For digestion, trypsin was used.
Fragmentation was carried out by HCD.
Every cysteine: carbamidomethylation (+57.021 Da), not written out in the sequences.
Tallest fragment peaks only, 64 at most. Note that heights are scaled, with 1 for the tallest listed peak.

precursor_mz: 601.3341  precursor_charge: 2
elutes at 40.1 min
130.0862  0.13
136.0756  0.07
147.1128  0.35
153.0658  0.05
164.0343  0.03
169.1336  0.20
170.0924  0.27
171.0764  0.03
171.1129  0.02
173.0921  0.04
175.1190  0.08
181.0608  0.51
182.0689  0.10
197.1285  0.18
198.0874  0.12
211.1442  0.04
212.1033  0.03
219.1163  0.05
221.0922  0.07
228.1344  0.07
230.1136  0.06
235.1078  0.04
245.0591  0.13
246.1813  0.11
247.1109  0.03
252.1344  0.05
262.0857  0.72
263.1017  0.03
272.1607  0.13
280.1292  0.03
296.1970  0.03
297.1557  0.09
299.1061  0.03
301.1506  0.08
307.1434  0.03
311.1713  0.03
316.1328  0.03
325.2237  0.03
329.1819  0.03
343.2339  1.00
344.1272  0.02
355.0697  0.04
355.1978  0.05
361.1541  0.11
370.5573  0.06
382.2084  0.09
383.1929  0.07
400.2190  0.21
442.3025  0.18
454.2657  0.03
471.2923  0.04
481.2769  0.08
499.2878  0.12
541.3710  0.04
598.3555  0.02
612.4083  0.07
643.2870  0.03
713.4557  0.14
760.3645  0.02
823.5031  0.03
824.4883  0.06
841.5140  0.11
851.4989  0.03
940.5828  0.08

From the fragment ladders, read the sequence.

A neutral mass of 1200.654 Da follows from the precursor at m/z 601.3341 with charge 2+.

Starting from water plus a proton (19.018), the y series reads from the C-terminus:
y1 147.1128: +128.0950 = K
y2 246.1813: +99.0685 = V
y3 343.2339: +97.0526 = P
y4 442.3025: +99.0686 = V
y5 541.3710: +99.0685 = V
y6 612.4083: +71.0373 = A
y7 713.4557: +101.0474 = T
y8 841.5140: +128.0583 = Q
y9 940.5828: +99.0688 = V
From the last y ion to the intact peptide (MH+): 261.08 = a gap, perhaps C(+57.02) + T, or M(+15.99) + N

b ions read from the N-terminal end; the starting point is a proton (1.007):
b2 262.0857: +261.0784 = a gap, perhaps C(+57.02) + T, or M(+15.99) + N
b3 361.1541: +99.0684 = V
b(n) 760.3645: +399.2104 = a gap, left open

These steps get as far as [261.0784]VQTAVVPVK, leaving the gaps open.

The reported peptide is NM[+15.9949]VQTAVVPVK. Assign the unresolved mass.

NM[+15.9949] accounts for the 261.0784 gap (calc. 261.078).
Its calculated mass is 1200.654 Da, and the precursor gives 1200.654.

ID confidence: firm, 99%
Ions assigned: 147.1128 y1 | 246.1813 y2 | 343.2339 y3 | 442.3025 y4 | 541.3710 y5 | 612.4083 y6 | 713.4557 y7 | 841.5140 y8 | 940.5828 y9 | 262.0857 b2 | 361.1541 b3 | 760.3645 b7 | 130.0862 y1-NH3 | 325.2237 y3-H2O | 823.5031 y8-H2O | 824.4883 y8-NH3 | 198.0874 b2-CH4SO | 245.0591 b2-NH3 | 297.1557 b3-CH4SO | 344.1272 b3-NH3 | 643.2870 b6-H2O | 169.1336 VP-CO internal | 171.1129 AV internal | 173.0921 TA internal | 197.1285 VP internal | 212.1033 QT-H2O internal | 219.1163 M[+15.9949]V-CO internal | 228.1344 VQ internal | 230.1136 QT internal | 247.1109 M[+15.9949]V internal | 272.1607 TAV internal | 296.1970 VVP internal | 301.1506 QTA internal | 311.1713 VQT-H2O internal | 329.1819 VQT internal | 400.2190 VQTA internal